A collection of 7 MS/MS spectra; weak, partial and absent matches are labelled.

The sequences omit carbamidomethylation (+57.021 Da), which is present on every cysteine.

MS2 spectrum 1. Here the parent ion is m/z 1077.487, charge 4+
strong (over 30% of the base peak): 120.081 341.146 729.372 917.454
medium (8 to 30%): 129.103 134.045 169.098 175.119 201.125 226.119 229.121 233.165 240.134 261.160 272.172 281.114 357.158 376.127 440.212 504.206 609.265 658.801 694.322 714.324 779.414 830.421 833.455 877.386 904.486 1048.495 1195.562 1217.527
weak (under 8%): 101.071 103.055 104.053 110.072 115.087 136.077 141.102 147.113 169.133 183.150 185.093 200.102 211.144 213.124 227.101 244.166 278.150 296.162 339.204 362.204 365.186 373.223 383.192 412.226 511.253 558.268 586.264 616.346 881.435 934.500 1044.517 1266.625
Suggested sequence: LFMAGAMTGMTNPMQAPPTPIQY[Phospho]PQDVAAFMSTPMQTPR selected as M+1
How sure: 0.35
Other candidates: LFMAGAMTGMTN[Deamidated]PMQAPPT[Phospho]PIQYPQDVAAFMSTPMQTPR, 0.05; LFMAGAMTGMTNPMQAPPT[Phospho]PIQYPQDVAAFMSTPMQTPR selected as M+1, 0.05; LFMAGAMT[Phospho]GMTNPMQAPPTPIQYPQDVAAFMSTPMQTPR selected as M+1, 0.05
Marked peaks for the first candidate:
- 101.071: immonium Q
- 104.053: immonium M
- 120.081: immonium F
- 136.077: immonium Y
- 175.119: y1
- 200.102: internal-AGA
- 233.165: a2
- 261.160: b2
- 272.172: y2
- 278.150: internal-PPT-H2O
- 296.162: internal-PPT
- 339.204: internal-PIQ
- 341.146: internal-PQD
- 357.158: internal-PMQ
- 365.186: y6++
- 373.223: y3
- 440.212: internal-PQDV
- 511.253: internal-PQDVA
- 729.372: y6
- 830.421: y7
- 917.454: y8
- 1048.495: y9
- 1195.562: y10

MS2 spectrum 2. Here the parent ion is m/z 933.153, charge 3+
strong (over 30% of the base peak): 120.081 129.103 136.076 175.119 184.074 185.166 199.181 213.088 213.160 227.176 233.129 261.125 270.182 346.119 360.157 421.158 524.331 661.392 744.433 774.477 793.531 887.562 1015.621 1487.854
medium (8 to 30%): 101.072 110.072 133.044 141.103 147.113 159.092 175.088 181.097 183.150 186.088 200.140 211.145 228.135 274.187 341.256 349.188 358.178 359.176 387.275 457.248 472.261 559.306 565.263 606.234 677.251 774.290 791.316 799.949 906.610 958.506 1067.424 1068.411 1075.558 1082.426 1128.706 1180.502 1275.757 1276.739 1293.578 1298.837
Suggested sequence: ILPYCGQANYQPDFIQLLHHIVR selected as M+2
How sure: 0.35
Other candidates: ILPYCGQAN[Deamidated]YQPDFIQLLHHIVR selected as M+1, 0.35; ILPYCGQANYQ[Deamidated]PDFIQLLHHIVR selected as M+1, 0.15; ILPYCGQ[Deamidated]ANYQPDFIQLLHHIVR selected as M+1, 0.10
Marked peaks for the first candidate:
- 101.072: immonium Q
- 110.072: immonium H
- 120.081: immonium F
- 133.044: immonium C(cam)
- 136.076: immonium Y
- 175.119: y1
- 183.150: internal-LP-CO
- 185.166: internal-IV-CO
- 186.088: internal-GQ
- 199.181: a2
- 211.145: internal-LP
- 213.088: internal-PD
- 213.160: internal-IV
- 227.176: b2
- 233.129: internal-PY-CO
- 261.125: internal-PY
- 274.187: y2
- 346.119: internal-CGQ
- 360.157: internal-PDF
- 387.275: y3
- 421.158: internal-PYC
- 524.331: y4
- 606.234: internal-PYCGQ
- 661.392: y5
- 744.433: y12++
- 774.477: y6
- 799.949: y13-NH3++
- 887.562: y7
- 1015.621: y8
- 1128.706: y9
- 1487.854: y12

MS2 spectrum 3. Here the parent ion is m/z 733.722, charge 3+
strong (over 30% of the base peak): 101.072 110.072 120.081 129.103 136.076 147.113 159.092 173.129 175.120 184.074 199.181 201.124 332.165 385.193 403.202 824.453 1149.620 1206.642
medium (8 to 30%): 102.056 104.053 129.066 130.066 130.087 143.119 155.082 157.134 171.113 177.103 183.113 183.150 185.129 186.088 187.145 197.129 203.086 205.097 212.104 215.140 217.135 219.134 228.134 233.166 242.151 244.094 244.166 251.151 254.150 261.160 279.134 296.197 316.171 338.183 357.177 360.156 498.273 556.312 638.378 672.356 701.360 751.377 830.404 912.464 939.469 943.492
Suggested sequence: GAIGSGIADLHGPLDWGLGHVR selected as M+1
How sure: 0.90
Other candidates: none found
Marked peaks:
- 101.072: a2
- 110.072: immonium H
- 129.066: b2
- 159.092: immonium W
- 175.120: y1
- 228.134: internal-GLG
- 242.151: b3
- 357.177: internal-GIAD
- 556.312: b7
- 638.378: y6
- 672.356: y12++
- 824.453: y7
- 1149.620: y10
- 1206.642: y11

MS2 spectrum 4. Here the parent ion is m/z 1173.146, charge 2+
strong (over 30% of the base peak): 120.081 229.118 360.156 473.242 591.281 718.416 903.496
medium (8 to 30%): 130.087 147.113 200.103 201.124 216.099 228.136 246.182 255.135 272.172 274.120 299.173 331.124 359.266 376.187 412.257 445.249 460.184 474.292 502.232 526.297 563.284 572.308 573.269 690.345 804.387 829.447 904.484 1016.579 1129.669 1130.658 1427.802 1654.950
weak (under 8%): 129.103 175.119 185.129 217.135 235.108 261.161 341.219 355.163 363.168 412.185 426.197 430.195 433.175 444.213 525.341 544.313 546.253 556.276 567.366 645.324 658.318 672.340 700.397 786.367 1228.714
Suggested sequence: DLFSGAVGGIAQVLIGQPFDIVK selected as M+1
How sure: 0.98
Other candidates: none found
Marked peaks:
- 120.081: immonium F
- 129.103: y1-H2O
- 130.087: y1-NH3
- 147.113: y1
- 185.129: internal-IA
- 200.103: internal-AQ
- 201.124: a2
- 216.099: internal-SGA
- 228.136: internal-QV
- 229.118: b2
- 235.108: internal-FS
- 246.182: y2
- 261.161: internal-LF
- 299.173: internal-AQV
- 341.219: internal-QVL
- 359.266: y3
- 360.156: internal-PFD
- 363.168: internal-FSGA
- 376.187: b3
- 412.257: internal-IAQV
- 473.242: internal-PFDI
- 474.292: y4
- 502.232: b5-H2O
- 563.284: a6
- 572.308: internal-PFDIV
- 573.269: b6-H2O
- 591.281: b6
- 672.340: b7-H2O
- 690.345: b7
- 700.397: y6-H2O
- 718.416: y6
- 786.367: b9-H2O
- 804.387: b9
- 829.447: y7-NH3
- 903.496: y8
- 1016.579: y9
- 1129.669: y10
- 1228.714: y11
- 1654.950: y16

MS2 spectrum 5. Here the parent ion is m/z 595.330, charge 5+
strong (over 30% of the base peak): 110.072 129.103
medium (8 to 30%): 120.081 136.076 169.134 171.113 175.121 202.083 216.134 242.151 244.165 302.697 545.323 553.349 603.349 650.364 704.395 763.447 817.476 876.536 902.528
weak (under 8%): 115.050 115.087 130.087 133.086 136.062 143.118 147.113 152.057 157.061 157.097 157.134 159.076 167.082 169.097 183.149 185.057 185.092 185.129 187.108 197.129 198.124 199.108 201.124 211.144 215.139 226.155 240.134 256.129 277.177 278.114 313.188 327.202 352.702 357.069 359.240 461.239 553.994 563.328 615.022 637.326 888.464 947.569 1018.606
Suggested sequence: TTKPLGSSLNKKPASLAPS[Phospho]PVITGSSKPK selected as M+1
How sure: 0.35
Other candidates: TT[Phospho]KPLGSSLNKKPASLAPSPVITGSSKPK selected as M+1, 0.05; TTKPLGSSLNKKPAS[Phospho]LAPSPVITGSSKPK selected as M+1, 0.05; T[Phospho]TKPLGSSLNKKPASLAPSPVITGSSKPK selected as M+1, 0.05
Marked peaks for the first candidate:
- 129.103: y1-H2O
- 130.087: y1-NH3
- 147.113: y1
- 157.097: b3-H2O++
- 185.092: b2-H2O
- 226.155: y2-H2O
- 244.165: y2
- 313.188: b3-H2O
- 352.702: y7++
- 603.349: y6
- 704.395: y7
- 817.476: y8

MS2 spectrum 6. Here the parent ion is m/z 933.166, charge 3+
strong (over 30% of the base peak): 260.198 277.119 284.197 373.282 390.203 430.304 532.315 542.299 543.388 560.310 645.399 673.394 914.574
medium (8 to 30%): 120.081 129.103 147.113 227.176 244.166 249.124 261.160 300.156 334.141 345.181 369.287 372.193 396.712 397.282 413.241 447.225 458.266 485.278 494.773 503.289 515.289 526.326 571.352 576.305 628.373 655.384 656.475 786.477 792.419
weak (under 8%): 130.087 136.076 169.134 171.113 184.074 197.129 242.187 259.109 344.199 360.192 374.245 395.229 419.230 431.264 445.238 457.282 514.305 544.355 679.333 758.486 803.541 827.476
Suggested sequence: HGFSHLLPVYVFPAQQIDLSGFVPK selected as M+1
How sure: 0.50
Other candidates: none found
Marked peaks:
- 120.081: immonium F
- 129.103: y1-H2O
- 130.087: y1-NH3
- 136.076: immonium Y
- 147.113: y1
- 244.166: y2
- 396.712: b7++
- 445.238: b8++
- 494.773: b9++
- 576.305: b10++
- 679.333: b6
- 792.419: b7

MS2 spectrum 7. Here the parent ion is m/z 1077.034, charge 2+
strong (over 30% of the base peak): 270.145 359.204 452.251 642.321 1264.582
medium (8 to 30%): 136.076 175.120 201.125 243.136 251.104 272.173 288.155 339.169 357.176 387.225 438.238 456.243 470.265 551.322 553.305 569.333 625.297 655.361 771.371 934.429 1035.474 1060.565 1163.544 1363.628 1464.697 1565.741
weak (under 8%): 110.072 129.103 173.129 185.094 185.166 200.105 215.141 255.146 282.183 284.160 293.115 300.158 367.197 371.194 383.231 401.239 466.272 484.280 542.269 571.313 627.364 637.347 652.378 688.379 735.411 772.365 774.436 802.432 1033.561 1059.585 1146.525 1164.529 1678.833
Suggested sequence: SSIVSITTVTQTYEPADSPR selected as M+1
How sure: 0.99
Other candidates: none found
Marked peaks:
- 136.076: immonium Y
- 173.129: internal-SI-CO
- 175.120: y1
- 185.094: internal-SP
- 201.125: internal-SI
- 215.141: internal-IT
- 255.146: y2-NH3
- 270.145: b3-H2O
- 272.173: y2
- 288.155: b3
- 293.115: internal-YE
- 359.204: y3
- 387.225: b4
- 401.239: internal-VSIT
- 456.243: b5-H2O
- 569.333: b6-H2O
- 625.297: y6-NH3
- 642.321: y6
- 688.379: b7
- 771.371: y7
- 934.429: y8
- 1035.474: y9
- 1146.525: y10-NH3
- 1163.544: y10
- 1264.582: y11
- 1363.628: y12
- 1464.697: y13
- 1565.741: y14
- 1678.833: b16

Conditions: organism=Neurospora crassa. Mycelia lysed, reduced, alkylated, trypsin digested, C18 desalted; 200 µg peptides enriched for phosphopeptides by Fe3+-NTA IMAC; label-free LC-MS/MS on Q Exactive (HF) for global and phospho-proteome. The peptides result from digestion with trypsin.